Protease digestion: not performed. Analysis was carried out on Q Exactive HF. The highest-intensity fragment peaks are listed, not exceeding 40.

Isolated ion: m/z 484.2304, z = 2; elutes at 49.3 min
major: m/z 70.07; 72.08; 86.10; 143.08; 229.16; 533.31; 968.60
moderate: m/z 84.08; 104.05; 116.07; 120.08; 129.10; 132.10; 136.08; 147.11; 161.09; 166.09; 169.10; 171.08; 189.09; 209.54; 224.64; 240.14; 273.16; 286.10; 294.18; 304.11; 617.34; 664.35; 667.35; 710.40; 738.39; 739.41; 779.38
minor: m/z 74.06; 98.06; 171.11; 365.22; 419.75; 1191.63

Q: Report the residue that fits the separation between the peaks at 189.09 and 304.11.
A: Observed difference: 115.02. Matching residue: aspartate (D). Residue mass: 115.03.

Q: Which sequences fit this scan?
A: STDMPAAFK (confident, 99%)

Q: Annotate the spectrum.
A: imm. P (70.07) | imm. T (74.06) | imm. K-NH3 (84.08) | imm. M (104.05) | imm. F (120.08) | y1-H2O (129.10) | y1 (147.11) | a2 (161.09) | b2-H2O (171.08) | b2 (189.09) | int(PAA) (240.14) | b3-H2O (286.10) | y2 (294.18) | b3 (304.11) | y3 (365.22) | y5 (533.31) | y6 (664.35) | y7 (779.38)

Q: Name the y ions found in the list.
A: y1, y2, y3, y5, y6 and y7.

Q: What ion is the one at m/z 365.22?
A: It is y3 at m/z 365.22: the last 3 residues (AFK), charge 1+.

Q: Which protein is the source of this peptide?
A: RNA-binding region-containing protein 3 (RNPC3, Q96LT9), residues 326 to 334.

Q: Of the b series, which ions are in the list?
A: b2 and b3.